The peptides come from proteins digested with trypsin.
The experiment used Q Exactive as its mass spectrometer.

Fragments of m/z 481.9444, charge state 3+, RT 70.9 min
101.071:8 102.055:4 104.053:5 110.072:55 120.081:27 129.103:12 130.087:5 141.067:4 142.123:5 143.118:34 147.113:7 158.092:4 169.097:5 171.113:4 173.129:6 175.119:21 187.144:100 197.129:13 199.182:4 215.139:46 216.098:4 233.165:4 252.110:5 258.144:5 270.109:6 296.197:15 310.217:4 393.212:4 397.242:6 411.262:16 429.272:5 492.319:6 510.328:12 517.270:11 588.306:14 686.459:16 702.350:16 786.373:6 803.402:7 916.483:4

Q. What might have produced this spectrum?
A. TILTVLTNANQQK 99%

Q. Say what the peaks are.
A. y1 = 147.113; y4 = 517.270; y5 = 588.306; y6 = 702.350; y7 = 803.402; y8 = 916.483; b2 = 215.139; b4 = 429.272; y1-H2O = 129.103; y1-NH3 = 130.087; y2-NH3 = 258.144; y7-NH3 = 786.373; b2-H2O = 197.129; b3-H2O = 310.217; b4-H2O = 411.262; b5-H2O = 510.328; a2 = 187.144; TN internal = 216.098; imm. Q = 101.071